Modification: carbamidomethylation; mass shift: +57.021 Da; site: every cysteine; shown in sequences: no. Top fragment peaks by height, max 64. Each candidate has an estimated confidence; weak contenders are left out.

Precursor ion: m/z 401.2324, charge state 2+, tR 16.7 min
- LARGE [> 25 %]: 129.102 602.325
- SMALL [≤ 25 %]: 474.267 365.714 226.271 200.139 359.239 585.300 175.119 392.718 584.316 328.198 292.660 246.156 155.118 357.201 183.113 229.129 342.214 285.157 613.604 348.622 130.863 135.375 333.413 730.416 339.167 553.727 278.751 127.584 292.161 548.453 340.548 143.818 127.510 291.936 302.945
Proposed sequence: AKQDLAR - near certain, 99%
PTMs: none | Monoisotopic mass: 800.4505 Da | Explained intensity: 57% | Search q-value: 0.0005 | Order not fixed by the main ion series: none
Identified fragments:
175.119 → y1+
183.113 → b2-NH3+
200.139 → b2+
229.129 → y2-NH3+
246.156 → y2+
292.660 → y5-H2O++
328.198 → b3+
342.214 → y3-NH3+
357.201 → y6-NH3++
359.239 → y3+
365.714 → y6++
392.718 → p-NH3++
474.267 → y4+
584.316 → y5-H2O+
585.300 → y5-NH3+
602.325 → y5+
730.416 → y6+

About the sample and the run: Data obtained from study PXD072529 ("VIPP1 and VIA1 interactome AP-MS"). Species in the dataset: Synechocystis sp. PCC 6803 and Chlamydomonas reinhardtii. Recorded for this sample: extract: co-immunoprecipitation eluate, in-gel trypsin digest. The digesting enzyme was trypsin. Frag. method: HCD.